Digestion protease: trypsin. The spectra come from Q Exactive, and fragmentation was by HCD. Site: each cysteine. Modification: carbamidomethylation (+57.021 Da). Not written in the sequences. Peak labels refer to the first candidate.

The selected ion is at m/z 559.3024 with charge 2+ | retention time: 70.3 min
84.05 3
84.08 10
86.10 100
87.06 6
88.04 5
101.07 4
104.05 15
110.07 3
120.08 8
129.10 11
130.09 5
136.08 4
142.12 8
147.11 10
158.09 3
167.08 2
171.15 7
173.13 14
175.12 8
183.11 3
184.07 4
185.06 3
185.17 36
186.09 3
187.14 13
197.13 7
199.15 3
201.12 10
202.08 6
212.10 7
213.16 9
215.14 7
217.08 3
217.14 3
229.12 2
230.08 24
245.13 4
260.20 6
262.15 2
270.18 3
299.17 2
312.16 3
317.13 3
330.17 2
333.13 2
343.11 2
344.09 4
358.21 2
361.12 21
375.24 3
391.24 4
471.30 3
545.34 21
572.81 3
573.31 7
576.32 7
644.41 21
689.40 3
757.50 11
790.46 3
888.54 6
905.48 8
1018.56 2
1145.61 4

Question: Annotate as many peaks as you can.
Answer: {"y1": 175.12, "y2": 262.15, "y3": 375.24, "y5": 545.34, "y6": 644.41, "y7": 757.50, "y8": 888.54, "b2": 230.08, "b3": 361.12, "y1-NH3": 158.09, "y2-NH3": 245.13, "y3-NH3": 358.21, "y4-NH3": 471.30, "b3-H2O": 343.11, "b3-NH3": 344.09, "a1": 87.06, "a2": 202.08, "a3": 333.13, "int(IS-CO)": 173.13, "int(IS-H2O)": 183.11, "int(IS)": 201.12, "int(LVG)": 270.18, "imm(L/I)": 86.10, "imm(D)": 88.04, "imm(M)": 104.05}

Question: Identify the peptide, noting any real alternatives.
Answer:
  NDMLVGIISR: 90%
Probably mixed in: VLDTLGQMLK (2+, m/z 559.32): y1 147.11, b2 213.16, y2 260.20, y3 391.24, y5 576.32, y6 689.40, y8 905.48, y9 1018.56